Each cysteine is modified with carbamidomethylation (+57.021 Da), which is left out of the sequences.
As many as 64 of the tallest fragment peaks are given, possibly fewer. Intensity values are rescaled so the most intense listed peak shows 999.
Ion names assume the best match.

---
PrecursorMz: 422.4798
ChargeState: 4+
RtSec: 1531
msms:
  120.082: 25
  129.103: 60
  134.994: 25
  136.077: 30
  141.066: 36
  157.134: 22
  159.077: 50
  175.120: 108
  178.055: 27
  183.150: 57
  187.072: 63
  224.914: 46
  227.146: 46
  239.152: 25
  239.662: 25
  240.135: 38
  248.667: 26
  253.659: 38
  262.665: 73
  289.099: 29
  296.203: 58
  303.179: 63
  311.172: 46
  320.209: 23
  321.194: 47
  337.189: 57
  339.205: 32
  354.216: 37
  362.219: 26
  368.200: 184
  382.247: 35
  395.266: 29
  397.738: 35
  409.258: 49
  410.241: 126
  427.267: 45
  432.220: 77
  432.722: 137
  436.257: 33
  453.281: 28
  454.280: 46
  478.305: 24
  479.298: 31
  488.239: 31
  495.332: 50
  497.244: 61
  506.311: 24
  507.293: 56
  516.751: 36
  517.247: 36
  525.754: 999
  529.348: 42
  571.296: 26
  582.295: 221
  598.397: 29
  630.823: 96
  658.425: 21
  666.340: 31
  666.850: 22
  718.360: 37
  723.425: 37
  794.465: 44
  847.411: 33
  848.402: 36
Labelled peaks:
m/z 175.120: y1
m/z 303.179: y3
m/z 432.220: y4
m/z 368.200: y6²⁺
m/z 432.722: y7²⁺
m/z 497.244: y8²⁺
m/z 525.754: y9²⁺
m/z 582.295: y10²⁺
m/z 630.823: y11²⁺
m/z 666.340: y12²⁺
m/z 427.267: b4
m/z 262.665: b5²⁺
m/z 571.296: y5-NH3
m/z 718.360: y6-NH3
m/z 847.411: y7-NH3
m/z 488.239: y8-H2O²⁺
m/z 516.751: y9-H2O²⁺
m/z 517.247: y9-NH3²⁺
m/z 239.152: b2-H2O
m/z 240.135: b2-NH3
m/z 339.205: b3-NH3
m/z 409.258: b4-H2O
m/z 410.241: b4-NH3
m/z 506.311: b5-H2O
m/z 507.293: b5-NH3
m/z 253.659: b5-H2O²⁺
m/z 159.077: int. GE-CO
m/z 187.072: int. GE
m/z 120.082: Imm-F
What it could be:
  QKVAPLGEEFREGAR | 99%
Elemental formula: C73H119N23O23 | Theoretical neutral mass: 1685.8849 Da | Precursor error: +3.1 ppm | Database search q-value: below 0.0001 | Order not shown by the fragments: Q1-V3, F10-R11, G13-A14

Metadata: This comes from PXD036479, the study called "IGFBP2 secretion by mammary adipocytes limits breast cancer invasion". The origin of the sample is Homo sapiens. Sample details: material: conditioned medium; extract: GFP-trap immunoprecipitation after DTBP cross-linking. Proteolysis was carried out with trypsin. MS/MS on Q Exactive HF, fragmentation by HCD.